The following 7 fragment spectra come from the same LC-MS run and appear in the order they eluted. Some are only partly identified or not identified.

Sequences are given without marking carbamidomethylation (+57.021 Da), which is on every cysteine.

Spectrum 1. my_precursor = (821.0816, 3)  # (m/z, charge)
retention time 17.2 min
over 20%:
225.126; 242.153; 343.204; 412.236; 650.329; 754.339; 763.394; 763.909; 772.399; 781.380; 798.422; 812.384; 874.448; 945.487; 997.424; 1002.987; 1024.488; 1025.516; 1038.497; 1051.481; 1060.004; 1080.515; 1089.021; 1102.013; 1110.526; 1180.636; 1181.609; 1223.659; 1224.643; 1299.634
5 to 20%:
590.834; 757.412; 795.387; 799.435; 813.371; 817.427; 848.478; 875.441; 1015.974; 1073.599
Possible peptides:
  LQTASDESYKDPTNIQSK[Carbamyl]HQK	very low
Assignments: b(2)-NH3 = 225.126 | b(2) = 242.153 | b(3) = 343.204 | y(3) = 412.236 | y(6)-NH3 = 781.380 | y(6) = 798.422 | y(17)-NH3²⁺ = 1015.974 | y(17)²⁺ = 1024.488 | y(18)-NH3²⁺ = 1051.481 | y(18)²⁺ = 1060.004 | y(19)-NH3²⁺ = 1102.013 | y(19)²⁺ = 1110.526 | y(10) = 1223.659

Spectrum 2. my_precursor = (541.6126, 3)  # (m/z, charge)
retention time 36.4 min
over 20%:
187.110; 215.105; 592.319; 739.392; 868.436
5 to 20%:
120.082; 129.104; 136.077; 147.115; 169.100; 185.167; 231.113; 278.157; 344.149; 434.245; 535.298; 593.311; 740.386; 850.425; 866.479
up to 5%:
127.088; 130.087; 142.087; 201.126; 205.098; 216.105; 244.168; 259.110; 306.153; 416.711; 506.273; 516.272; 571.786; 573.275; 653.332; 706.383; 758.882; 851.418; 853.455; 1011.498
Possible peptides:
  FGLYMSASHIASNPK	fairly high
Formula: C73H111N19O21S | Precursor mass error: +14.6 ppm | Order not shown by the fragments: F1-G2, S6-A7, S8-I10, A11-N13
Assignments: F immonium = 120.082 | y(1)-H2O = 129.104 | y(1)-NH3 = 130.087 | Y immonium = 136.077 | y(1) = 147.115 | b(2) = 205.098 | y(2) = 244.168 | y(10)²⁺ = 506.273 | y(5) = 516.272 | y(11)²⁺ = 571.786 | y(12)²⁺ = 653.332 | y(8) = 853.455

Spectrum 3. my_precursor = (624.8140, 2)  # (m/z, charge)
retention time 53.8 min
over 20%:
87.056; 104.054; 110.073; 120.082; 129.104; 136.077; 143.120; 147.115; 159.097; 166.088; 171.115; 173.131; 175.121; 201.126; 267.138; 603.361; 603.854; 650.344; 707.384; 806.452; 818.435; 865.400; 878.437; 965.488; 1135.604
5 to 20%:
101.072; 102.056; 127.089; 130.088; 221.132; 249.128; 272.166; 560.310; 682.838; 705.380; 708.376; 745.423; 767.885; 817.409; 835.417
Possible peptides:
  GSNPHLQTFTF	low
Assignments: N immonium = 87.056 | Q immonium = 101.072 | H immonium = 110.073 | F immonium = 120.082 | y(1) = 166.088 | y(2)-H2O = 249.128 | y(2) = 267.138 | b(8)-H2O = 817.409 | b(8) = 835.417

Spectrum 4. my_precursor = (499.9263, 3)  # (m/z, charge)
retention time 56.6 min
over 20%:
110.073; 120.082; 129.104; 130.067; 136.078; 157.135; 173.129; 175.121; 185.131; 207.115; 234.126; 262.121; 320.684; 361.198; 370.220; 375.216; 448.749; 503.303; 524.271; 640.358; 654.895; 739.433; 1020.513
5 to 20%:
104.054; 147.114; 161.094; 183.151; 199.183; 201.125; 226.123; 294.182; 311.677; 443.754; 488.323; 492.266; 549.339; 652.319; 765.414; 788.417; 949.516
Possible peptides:
  SFDKPDQMAALFK	medium
Assignments: M immonium = 104.054 | F immonium = 120.082 | y(1)-H2O = 129.104 | y(1) = 147.114 | a(2) = 207.115 | y(2) = 294.182 | y(5) = 549.339 | y(9) = 1020.513

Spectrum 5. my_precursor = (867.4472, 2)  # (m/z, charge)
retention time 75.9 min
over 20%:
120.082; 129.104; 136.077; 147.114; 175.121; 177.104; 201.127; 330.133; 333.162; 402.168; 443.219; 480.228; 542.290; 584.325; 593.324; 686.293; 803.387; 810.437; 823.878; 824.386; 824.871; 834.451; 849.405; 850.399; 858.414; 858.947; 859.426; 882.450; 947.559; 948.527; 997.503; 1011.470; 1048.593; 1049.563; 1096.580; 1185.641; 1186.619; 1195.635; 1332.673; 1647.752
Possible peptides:
  DSQAFHTIGVEFLNR	fairly high
Formula: C77H116N22O24 | Precursor mass error: +15.3 ppm | Order not shown by the fragments: D1-A4, T7-I8, G9-N14
Assignments: F immonium = 120.082 | y(1) = 175.121 | b(4) = 402.168 | y(10)-H2O²⁺ = 584.325 | y(10)²⁺ = 593.324 | b(6) = 686.293 | y(7) = 834.451 | y(9) = 1048.593 | y(10) = 1185.641

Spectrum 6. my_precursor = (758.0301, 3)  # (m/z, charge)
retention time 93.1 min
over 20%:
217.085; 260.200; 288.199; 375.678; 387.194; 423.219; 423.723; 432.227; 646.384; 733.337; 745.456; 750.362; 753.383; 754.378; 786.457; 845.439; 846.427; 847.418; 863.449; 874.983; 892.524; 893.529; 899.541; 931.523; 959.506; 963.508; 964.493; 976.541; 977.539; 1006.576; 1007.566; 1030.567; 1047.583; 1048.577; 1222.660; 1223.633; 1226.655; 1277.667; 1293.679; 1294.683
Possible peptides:
  SGHSNWLGDPEEPLTGFSWR	low
Assignments: y(6) = 753.383 | y(8) = 963.508

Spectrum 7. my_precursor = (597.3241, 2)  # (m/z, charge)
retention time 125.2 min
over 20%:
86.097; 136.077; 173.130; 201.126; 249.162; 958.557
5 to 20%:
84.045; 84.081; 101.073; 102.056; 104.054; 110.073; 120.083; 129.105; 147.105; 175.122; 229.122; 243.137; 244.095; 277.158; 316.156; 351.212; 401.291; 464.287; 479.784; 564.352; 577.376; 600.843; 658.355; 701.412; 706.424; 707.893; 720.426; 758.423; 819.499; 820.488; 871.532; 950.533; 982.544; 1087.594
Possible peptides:
  ENMLEILGFK	fairly high
Formula: C54H88N12O16S | Precursor mass error: +14.6 ppm | Order not shown by the fragments: E1-N2, L7-K10
Assignments: E-H2O immonium = 84.045 | K-NH3 immonium = 84.081 | L/I immonium = 86.097 | a(1) = 102.056 | M immonium = 104.054 | F immonium = 120.083 | b(2) = 244.095 | y(2)-NH3 = 277.158 | y(4) = 464.287 | y(5) = 577.376 | y(6) = 706.424 | y(7) = 819.499 | y(8) = 950.533

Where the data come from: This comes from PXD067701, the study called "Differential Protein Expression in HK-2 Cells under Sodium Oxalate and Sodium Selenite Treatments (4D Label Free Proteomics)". The sample was taken from Homo sapiens. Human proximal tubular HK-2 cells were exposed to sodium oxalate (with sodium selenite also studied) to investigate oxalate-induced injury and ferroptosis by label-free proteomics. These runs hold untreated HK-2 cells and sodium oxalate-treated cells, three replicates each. The protease here was trypsin. Recorded with HCD fragmentation (instrument: Q Exactive).